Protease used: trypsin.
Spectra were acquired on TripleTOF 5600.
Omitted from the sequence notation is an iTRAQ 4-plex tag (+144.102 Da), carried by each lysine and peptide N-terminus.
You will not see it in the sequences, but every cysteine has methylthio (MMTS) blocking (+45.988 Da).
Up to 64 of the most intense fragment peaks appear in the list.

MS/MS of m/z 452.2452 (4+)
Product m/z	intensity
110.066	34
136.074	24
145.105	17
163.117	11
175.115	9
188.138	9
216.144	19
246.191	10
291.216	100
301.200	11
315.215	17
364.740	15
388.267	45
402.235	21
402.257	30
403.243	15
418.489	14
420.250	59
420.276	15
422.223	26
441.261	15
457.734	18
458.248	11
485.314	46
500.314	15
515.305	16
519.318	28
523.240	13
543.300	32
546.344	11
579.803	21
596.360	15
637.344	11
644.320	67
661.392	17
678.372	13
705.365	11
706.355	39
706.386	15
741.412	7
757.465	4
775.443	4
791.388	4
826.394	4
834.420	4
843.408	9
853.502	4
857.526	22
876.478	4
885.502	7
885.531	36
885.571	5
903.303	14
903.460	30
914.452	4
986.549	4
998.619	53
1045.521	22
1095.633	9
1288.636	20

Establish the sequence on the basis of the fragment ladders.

Converting the precursor at m/z 452.2452 (4+) to neutral mass gives 1804.952 Da.

Starting from water plus a proton (19.018), the y series reads from the C-terminus:
y1 291.216: +272.198 = K(+144.10)
y2 420.250: +129.034 = E
y3 519.318: +99.068 = V
Last y -> MH+ (whole peptide): 1286.64 = a gap of unknown composition

b ladder as read from the N-terminus, with a proton (1.007) as the base:
b1 216.144: +215.137 = A with the terminal +144.10
b2 315.215: +99.071 = V
b4 543.300: +228.085 = perhaps M + P, or N + N (order unknown)
b5 706.355: +163.055 = Y
b6 843.408: +137.053 = H
b7 914.452: +71.044 = A

Joining the ladders at b 914.452 and y 519.318: 373.20 = a gap of unknown composition

Reading, N- to C-terminus: AV<gap 228.085>YHA<gap 373.20>VEK (unresolved stretches are given as masses).

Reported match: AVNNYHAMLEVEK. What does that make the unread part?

NN accounts for the 228.085 gap (calc. 228.086).
MLE accounts for the 373.20 gap (calc. 373.167).
The whole peptide comes to 1804.939 Da, against 1804.952 measured.

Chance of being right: 99%
Peak identities:
| m/z | ion |
|---|---|
| 291.216 | y1 |
| 644.320 | b10^2+ |
| 420.250 | y2 |
| 706.355 | b5 |
| 543.300 | b4 |
| 519.318 | y3 |
| 422.223 | b6^2+ |
| 136.074 | immonium Y |
| 1045.521 | b8 |
| 579.803 | b9^2+ |
| 216.144 | b1 |
| 457.734 | b7^2+ |
| 315.215 | b2 |
| 515.305 | a4 |
| 678.372 | a5 |
| 843.408 | b6 |
| 826.394 | b6-17 |
| 914.452 | b7 |